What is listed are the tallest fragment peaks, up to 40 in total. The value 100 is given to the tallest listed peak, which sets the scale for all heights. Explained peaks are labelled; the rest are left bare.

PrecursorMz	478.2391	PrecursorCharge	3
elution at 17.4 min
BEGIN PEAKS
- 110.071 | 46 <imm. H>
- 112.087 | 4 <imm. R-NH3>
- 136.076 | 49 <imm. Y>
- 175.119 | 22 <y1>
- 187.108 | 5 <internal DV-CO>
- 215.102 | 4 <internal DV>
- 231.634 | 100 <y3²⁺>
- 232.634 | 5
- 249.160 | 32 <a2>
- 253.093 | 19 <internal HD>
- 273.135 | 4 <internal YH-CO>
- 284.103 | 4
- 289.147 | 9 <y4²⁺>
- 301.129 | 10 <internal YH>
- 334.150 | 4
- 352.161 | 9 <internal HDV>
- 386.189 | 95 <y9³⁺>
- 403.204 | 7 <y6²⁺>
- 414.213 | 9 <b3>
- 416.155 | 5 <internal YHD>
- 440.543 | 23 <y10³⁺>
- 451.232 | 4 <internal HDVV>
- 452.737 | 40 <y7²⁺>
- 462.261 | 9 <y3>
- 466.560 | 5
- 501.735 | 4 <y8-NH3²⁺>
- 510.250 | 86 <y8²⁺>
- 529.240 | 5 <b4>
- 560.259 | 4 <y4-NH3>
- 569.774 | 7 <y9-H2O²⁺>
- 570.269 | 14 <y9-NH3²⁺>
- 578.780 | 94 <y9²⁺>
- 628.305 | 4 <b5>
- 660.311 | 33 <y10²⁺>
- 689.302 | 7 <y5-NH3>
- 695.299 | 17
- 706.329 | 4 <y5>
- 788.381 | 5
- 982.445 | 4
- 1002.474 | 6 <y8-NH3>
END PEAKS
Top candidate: LYHDVVEDMRR (99%)
Calculated monoisotopic mass: 1431.6929 Da
Precursor error: +1.8 ppm
Share of listed intensity explained: 95%
Protein match: Phosphoribosylformylglycinamidine cyclo-ligase (Amuc_0457, B2UNI3)
Protein positions: 222-232
Protein's organism: Akkermansia muciniphila
Observed mass: 1431.695 Da
Order not fixed by the main ion series: M9-R10

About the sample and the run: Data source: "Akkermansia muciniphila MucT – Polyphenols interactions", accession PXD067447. Taxonomy: Akkermansia muciniphila ATCC BAA-835. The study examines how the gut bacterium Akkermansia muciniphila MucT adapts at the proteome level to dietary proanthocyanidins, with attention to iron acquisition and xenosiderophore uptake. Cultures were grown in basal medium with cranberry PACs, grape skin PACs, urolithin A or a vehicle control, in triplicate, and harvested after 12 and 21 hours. Sample conditions: strain: MucT (ATCC BAA-835); material: cells; medium: basal medium; treatment: vehicle control; time: 12 h. Proteins were proteolysed with trypsin. Acquisition: HCD on Orbitrap Exploris 480.